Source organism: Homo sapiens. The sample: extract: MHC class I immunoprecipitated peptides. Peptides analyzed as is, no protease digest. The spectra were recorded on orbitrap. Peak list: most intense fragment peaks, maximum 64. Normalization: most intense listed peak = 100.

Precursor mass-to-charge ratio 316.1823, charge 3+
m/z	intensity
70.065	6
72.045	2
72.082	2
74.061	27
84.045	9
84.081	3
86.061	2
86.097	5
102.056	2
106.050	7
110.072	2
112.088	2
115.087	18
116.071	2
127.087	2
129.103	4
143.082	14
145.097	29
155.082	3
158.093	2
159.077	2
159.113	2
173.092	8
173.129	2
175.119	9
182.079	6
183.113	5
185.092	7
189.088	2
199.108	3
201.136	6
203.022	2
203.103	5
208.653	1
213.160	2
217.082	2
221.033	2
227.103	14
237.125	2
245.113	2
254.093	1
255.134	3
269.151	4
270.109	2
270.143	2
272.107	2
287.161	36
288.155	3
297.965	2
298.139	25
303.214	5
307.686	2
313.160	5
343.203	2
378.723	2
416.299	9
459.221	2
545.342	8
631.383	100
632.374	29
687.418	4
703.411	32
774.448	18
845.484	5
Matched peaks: a1 at 74.061; imm. E-H2O at 84.045; imm. K-NH3 at 84.081; imm. L/I at 86.097; imm. E at 102.056; imm. R-NH3 at 112.088; a2 at 145.097; b2-H2O at 155.082; y1-NH3 at 158.093; b2 at 173.092; y1 at 175.119; y3^2+ at 208.653; y2 at 303.214; y5-H2O^2+ at 307.686; y6-H2O^2+ at 343.203; y7-H2O^2+ at 378.723; y3 at 416.299; y4 at 545.342; y5 at 632.374; y6 at 703.411; y7 at 774.448; y8 at 845.484
Possible sequences:
1. TAAASEIKR: very strong, 99%
Chemical formula: C39H71N13O14
Calculated mass: 945.5243 Da
Error: +0.8 ppm
Matched intensity: 40%
Cleavages seen: 8 of 8
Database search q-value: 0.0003
Source protein: Transcription factor E2-alpha (TCF3, P15923)
Taxon: Homo sapiens
Neutral mass: 945.525 Da
Order taken from the database: none